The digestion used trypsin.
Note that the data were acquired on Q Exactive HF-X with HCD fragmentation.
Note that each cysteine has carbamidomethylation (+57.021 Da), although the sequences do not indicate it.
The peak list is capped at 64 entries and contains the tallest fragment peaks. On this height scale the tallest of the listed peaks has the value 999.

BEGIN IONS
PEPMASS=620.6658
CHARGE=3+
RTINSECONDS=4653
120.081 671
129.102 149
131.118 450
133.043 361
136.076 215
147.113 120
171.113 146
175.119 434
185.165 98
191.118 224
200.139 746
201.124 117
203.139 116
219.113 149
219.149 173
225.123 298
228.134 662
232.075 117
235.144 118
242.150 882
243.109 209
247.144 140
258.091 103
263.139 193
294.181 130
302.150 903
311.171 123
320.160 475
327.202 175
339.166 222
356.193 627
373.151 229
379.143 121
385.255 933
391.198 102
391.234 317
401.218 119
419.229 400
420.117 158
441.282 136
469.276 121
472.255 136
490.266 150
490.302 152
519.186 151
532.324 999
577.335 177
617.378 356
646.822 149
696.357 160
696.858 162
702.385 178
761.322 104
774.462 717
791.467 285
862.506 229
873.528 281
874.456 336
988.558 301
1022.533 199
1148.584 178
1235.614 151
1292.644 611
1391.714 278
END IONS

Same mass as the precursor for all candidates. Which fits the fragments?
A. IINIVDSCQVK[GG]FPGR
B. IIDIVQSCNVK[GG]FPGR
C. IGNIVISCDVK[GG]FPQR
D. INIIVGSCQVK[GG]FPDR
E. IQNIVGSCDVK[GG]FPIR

IQNIVGSCDVK[GG]FPIR, listed as E.

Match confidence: high
Annotated peaks:
  175.119 y1
  385.255 y3
  532.324 y4
  774.462 y5
  873.528 y6
  988.558 y7
  1148.584 y8
  1235.614 y9
  1292.644 y10
  646.822 y10++
  1391.714 y11
  696.357 y11++
  242.150 b2
  356.193 b3
  469.276 b4
  225.123 b2-NH3
  339.166 b3-NH3
  441.282 a4
  200.139 NI-CO internal
  228.134 NI internal
  243.109 QN internal
  327.202 NIV internal
  420.117 GSCD internal
  120.081 imm. F
  133.043 imm. C(cam)
  696.858 y11++ isotope